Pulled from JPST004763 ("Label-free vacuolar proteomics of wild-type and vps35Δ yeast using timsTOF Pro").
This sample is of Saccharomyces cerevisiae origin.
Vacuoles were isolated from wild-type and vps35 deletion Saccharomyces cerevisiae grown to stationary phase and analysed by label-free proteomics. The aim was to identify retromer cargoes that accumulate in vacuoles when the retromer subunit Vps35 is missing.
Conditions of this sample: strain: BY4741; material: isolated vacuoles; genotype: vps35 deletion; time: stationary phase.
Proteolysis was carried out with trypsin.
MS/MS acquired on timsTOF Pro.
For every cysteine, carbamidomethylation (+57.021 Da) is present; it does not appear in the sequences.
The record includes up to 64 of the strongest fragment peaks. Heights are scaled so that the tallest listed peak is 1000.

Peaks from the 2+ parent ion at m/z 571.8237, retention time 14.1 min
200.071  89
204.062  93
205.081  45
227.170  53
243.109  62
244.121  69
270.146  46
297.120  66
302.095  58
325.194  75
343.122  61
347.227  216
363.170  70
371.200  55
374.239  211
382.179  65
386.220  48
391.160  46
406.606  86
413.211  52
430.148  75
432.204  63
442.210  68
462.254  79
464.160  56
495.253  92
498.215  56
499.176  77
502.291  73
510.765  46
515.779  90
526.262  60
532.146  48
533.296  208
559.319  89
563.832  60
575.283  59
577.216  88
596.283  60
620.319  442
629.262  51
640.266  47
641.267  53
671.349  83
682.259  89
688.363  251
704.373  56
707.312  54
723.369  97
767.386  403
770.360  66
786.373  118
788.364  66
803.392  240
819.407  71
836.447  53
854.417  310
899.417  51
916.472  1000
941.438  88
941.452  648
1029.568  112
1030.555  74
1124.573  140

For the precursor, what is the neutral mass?
With 1.00728 as the proton mass, (m/z − 1.00728) × 2 = 1141.633 Da.

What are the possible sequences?
ILLDEGQNIK (0.99)

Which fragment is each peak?
y3+ (374.239); y5+ (559.319); y6+ (688.363); y7+ (803.392); y8+ (916.472); GQNI internal (413.211)

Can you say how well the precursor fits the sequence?
Calculated m/z: 571.8244; error: -1.3 ppm.

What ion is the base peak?
It is y8+ at m/z 916.472: the last 8 residues (LDEGQNIK), charge 1+.

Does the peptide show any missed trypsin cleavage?
No missed cleavages.